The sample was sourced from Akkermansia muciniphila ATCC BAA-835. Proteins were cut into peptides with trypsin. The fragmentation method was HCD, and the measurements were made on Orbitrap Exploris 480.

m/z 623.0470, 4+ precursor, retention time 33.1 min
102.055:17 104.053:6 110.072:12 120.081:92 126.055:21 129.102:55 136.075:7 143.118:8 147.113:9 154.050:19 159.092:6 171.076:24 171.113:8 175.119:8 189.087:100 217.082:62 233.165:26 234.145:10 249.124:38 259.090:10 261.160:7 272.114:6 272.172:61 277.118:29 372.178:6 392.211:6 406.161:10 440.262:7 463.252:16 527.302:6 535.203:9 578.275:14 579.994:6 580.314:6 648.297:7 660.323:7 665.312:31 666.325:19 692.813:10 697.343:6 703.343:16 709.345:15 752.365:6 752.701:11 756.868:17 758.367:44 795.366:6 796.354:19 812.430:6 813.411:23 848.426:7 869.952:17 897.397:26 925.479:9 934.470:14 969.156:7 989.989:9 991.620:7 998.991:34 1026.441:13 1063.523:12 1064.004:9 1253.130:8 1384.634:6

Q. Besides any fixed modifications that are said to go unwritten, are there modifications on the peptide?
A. No modifications to list.

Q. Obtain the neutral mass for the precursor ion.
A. The calculation (m/z − 1.00728) × 4 returns 2488.159 Da.

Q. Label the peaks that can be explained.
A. 147.113 (y1 +K); 234.145 (y2 +S); 392.211 (y4 +SA); 463.252 (y5 +A); 578.275 (y6 +D); 665.312 (y7 +S); 796.354 (y8 +M); 897.397 (y9 +T); 1026.441 (y10 +E); 1384.634 (y13 +TEK); 692.813 (y13++); 756.868 (y14++ +K); 813.411 (y15++ +L); 869.952 (y16++ +L); 934.470 (y17++ +E); 998.991 (y18++ +E); 666.325 (y18+++); 1063.523 (y19++ +E); 709.345 (y19+++); 758.367 (y20+++ +F); 217.082 (b2 +SE); 129.102 (y1-H2O); 925.479 (y17-H2O++); 989.989 (y18-H2O++); 189.087 (a2); 249.124 (internal-EF-CO); 259.090 (internal-EE); 277.118 (internal-EF); 372.178 (internal-EEL); 406.161 (internal-EFE); 535.203 (internal-EFEE); 102.055 (immonium E); 104.053 (immonium M); 120.081 (immonium F)

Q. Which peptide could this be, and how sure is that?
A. SEFEEELLKTEKETMSDASASK
ID confidence: confident

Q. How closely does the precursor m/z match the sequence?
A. Compared with the calculated m/z (623.0454), the error amounts to +2.5 ppm.

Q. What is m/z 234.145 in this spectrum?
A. The m/z 234.145 peak is y2, meaning the last 2 residues (SK), charge 1+.

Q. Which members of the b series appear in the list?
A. b2.

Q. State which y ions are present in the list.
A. y1, y2, y4, y5, y6, y7, y8, y9, y10, y13, y14, y15, y16, y17, y18, y19 and y20.